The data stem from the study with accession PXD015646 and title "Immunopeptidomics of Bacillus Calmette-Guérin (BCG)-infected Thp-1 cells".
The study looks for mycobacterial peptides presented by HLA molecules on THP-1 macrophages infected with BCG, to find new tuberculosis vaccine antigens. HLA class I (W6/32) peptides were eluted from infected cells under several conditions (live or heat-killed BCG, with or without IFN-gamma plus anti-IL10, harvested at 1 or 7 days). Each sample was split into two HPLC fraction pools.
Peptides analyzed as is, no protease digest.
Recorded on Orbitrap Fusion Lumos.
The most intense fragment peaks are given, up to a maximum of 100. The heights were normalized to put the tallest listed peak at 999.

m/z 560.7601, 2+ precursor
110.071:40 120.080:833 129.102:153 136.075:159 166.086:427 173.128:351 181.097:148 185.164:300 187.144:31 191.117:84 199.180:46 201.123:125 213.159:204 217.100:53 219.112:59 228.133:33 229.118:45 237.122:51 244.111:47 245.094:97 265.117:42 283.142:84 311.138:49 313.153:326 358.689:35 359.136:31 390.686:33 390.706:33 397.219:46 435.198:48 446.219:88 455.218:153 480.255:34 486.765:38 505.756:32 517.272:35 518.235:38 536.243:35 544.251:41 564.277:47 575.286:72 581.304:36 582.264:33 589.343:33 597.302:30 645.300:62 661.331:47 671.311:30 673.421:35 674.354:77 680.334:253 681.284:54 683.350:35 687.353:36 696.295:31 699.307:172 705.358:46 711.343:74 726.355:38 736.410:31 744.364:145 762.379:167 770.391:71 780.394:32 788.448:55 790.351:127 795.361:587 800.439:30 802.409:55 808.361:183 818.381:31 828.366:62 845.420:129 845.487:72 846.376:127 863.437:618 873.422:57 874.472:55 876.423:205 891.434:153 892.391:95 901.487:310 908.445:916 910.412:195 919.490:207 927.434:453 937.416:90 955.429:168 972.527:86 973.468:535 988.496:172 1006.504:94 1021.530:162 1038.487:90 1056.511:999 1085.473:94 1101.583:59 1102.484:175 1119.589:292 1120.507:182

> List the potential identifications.
* M(ox)PNGKTYFF (prob. 0.99)

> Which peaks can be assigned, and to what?
120.08  immonium F
973.47  y8
927.43  a8
166.09  y1
313.15  y2
876.42  y7
808.36  b7
1120.51  parent
955.43  b8
762.38  y6
136.08  immonium Y
891.43  b8-CH4SO
181.10  b2-CH4SO
744.36  y6-H2O
790.35  b7-H2O
245.09  b2
937.42  b8-H2O
645.30  b6
217.10  a2
661.33  internal PNGKTY
705.36  y5
397.22  internal PNGK
544.25  b5
687.35  y5-H2O
581.30  b6-CH4SO
480.26  b5-CH4SO
359.14  b3

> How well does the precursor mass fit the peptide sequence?
Against the calculated m/z of 560.7602, the error is -0.2 ppm.

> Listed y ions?
y1, y2, y5, y6, y7 and y8.